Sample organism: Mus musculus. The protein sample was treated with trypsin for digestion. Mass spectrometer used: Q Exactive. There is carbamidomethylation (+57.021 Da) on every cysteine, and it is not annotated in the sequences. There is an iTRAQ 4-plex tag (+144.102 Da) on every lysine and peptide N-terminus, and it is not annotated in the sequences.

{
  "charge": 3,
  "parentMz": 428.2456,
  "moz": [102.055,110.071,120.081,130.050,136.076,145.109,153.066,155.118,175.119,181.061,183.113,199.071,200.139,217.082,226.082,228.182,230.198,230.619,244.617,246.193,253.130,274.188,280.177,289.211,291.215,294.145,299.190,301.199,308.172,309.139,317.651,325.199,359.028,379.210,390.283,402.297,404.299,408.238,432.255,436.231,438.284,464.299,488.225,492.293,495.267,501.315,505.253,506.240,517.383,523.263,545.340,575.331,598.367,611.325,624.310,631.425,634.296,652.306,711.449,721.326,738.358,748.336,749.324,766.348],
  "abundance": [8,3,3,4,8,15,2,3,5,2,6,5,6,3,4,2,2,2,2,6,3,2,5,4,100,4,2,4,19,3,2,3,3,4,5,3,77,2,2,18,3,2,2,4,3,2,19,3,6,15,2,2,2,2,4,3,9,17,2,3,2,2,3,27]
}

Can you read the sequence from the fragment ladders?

From precursor m/z 428.2456 and charge 3+, the neutral mass comes to 1281.715 Da.

y ladder from the C-terminus, baseline water + proton = 19.018:
y1 291.215: +272.197 = K(+144.10)
y2 404.299: +113.084 = L/I
y3 517.383: +113.084 = L/I
y4 631.425: +114.042 = N
What is left from the last y ion to MH+: 651.30 = a stretch of undetermined residues

b series from the N-terminal end, starting value H+ (1.007):
b1 308.172: +307.165 = Y with the terminal +144.10
b2 436.231: +128.059 = Q
b3 523.263: +87.032 = S
b4 652.306: +129.043 = E
b5 766.348: +114.042 = N
Step from the last b ion to MH+ less water: 498.36 = a stretch of undetermined residues

The peptide that matches is YQSENILK, with a calculated mass of 1281.717 Da. The mass differences alone cannot distinguish L from I.

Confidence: 99%
Annotation: 102.055 -> E immonium; 136.076 -> Y immonium; 145.109 -> cleaved tag; 199.071 -> int SE-H2O; 217.082 -> int SE; 274.188 -> y1-NH3; 280.177 -> a1; 291.215 -> y1; 308.172 -> b1; 404.299 -> y2; 408.238 -> a2; 436.231 -> b2; 495.267 -> a3; 505.253 -> b3-H2O; 506.240 -> b3-NH3; 517.383 -> y3; 523.263 -> b3; 624.310 -> a4; 631.425 -> y4; 634.296 -> b4-H2O; 652.306 -> b4; 738.358 -> a5; 748.336 -> b5-H2O; 749.324 -> b5-NH3; 766.348 -> b5